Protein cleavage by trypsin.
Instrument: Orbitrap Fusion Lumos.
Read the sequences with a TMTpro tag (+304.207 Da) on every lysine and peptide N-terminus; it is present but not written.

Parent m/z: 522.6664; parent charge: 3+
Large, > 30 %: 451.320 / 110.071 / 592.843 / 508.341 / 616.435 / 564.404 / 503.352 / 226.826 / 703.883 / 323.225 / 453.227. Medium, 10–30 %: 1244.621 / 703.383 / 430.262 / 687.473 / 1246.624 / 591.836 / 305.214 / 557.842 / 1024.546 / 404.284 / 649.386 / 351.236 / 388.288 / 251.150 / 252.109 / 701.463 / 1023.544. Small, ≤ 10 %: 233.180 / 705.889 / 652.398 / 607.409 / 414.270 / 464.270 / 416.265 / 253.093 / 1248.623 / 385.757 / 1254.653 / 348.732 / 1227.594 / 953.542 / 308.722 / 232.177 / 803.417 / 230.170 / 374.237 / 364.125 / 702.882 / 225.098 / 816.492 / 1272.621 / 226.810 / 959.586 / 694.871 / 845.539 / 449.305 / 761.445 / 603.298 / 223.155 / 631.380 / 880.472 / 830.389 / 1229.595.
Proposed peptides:
- VVLATGNVGK (99%)
Elemental formula: C58[13C]14H126N14[15N]4O19 | Bonds covered: 8 of 9 | Observed mass: 1564.977 Da
Fragment assignments: {"451.320": "y1", "508.341": "y2", "616.435": "b3", "503.352": "b2", "687.473": "b4", "305.214": "intact tag", "404.284": "b1", "607.409": "y3", "959.586": "b7", "845.539": "b6", "761.445": "y5-NH3"}